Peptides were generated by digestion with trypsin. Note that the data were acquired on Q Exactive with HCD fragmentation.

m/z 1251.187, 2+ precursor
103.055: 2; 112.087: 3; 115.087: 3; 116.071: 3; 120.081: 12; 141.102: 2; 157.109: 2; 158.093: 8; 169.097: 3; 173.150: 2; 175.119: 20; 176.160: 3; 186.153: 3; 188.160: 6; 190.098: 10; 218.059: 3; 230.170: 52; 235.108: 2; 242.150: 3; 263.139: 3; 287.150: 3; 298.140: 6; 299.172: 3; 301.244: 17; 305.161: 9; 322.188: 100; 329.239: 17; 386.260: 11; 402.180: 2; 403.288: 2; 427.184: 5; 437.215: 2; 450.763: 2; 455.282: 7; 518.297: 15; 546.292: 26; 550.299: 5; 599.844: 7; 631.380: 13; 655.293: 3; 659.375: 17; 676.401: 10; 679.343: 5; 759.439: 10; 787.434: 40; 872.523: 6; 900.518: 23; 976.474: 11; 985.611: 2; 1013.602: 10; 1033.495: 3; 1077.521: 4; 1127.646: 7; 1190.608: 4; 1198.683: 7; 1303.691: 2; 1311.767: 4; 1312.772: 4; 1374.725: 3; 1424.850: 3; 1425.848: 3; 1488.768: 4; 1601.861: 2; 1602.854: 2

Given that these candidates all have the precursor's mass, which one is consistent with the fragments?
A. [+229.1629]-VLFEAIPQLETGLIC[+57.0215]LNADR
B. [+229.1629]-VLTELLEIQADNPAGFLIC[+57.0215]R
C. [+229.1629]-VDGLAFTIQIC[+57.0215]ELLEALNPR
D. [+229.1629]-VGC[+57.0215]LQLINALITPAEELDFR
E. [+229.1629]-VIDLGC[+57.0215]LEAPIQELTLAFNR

Which one? D, [+229.1629]-VGC[+57.0215]LQLINALITPAEELDFR. b and y ion matches: 4 for A, 2 for B, 2 for C, 23 for D and 2 for E.

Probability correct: 0.99
Matched peaks:
ion	m/z
Imm-R-NH3	112.087
Imm-F	120.081
int. PA-CO	141.102
y1-H2O	157.109
y1-NH3	158.093
int. PA	169.097
y1	175.119
int. GC[+57.0215]	218.059
tag ion	230.170
int. LQ	242.150
int. PAE	298.140
int. INA	299.172
a1	301.244
y2-NH3	305.161
y2	322.188
b1	329.239
b2	386.260
int. C[+57.0215]LQ	402.180
int. PAEE	427.184
y3	437.215
a3	518.297
b3	546.292
y4	550.299
a4	631.380
int. PAEELD	655.293
b4	659.375
y5	679.343
a5	759.439
b5	787.434
a6	872.523
b6	900.518
y8	976.474
a7	985.611
b7	1013.602
y9	1077.521
b8	1127.646
y10	1190.608
b9	1198.683
y11	1303.691
b10	1311.767
b10 13C	1312.772
y12	1374.725
b11	1424.850
b11 13C	1425.848
y13	1488.768
y14	1601.861
y14 13C	1602.854